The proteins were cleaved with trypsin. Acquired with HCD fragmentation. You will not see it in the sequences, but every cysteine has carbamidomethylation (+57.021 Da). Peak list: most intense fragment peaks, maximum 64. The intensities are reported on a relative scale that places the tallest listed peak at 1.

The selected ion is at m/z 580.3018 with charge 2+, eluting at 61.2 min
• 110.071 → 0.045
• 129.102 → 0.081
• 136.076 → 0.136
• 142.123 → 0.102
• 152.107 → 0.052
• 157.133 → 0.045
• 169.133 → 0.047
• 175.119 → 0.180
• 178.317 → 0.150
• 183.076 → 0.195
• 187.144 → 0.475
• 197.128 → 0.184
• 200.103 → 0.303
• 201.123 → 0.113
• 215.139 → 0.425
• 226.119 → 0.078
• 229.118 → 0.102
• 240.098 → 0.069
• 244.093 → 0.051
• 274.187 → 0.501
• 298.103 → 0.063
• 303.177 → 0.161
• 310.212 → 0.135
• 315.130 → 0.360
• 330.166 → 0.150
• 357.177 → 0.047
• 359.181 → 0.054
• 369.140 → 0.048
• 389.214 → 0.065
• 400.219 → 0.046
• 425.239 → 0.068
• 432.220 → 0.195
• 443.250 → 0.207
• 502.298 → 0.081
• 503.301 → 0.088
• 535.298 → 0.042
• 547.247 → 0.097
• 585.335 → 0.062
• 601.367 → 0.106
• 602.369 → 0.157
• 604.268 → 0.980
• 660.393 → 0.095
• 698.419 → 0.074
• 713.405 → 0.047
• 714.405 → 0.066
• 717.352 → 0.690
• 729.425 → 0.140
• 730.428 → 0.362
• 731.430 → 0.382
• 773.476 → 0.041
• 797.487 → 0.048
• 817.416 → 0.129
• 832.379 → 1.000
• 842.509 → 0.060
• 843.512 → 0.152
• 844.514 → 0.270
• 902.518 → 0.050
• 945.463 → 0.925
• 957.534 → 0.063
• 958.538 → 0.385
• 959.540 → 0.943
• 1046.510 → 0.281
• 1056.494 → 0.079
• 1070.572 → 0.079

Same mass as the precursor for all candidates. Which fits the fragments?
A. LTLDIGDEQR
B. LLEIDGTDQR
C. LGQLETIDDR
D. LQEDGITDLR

Choose A, LTLDIGDEQR.

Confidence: high, 99%
Fragment ions:
175.12 y1
303.18 y2
432.22 y3
547.25 y4
604.27 y5
717.35 y6
359.18 y6 2+
832.38 y7
945.46 y8
1046.51 y9
215.14 b2
443.25 b4
197.13 b2-H2O
310.21 b3-H2O
425.24 b4-H2O
187.14 a2
201.12 int(LD-CO)
229.12 int(LD)
330.17 int(TLD)
Apparently also in the isolation window: AQDIQVLDVR, charge 2, m/z 578.82; its peaks: b2 200.10, y2 274.19, b3 315.13, y3 389.21, y4 502.30, y5 601.37, y6 729.43, y7 842.51, y8 957.53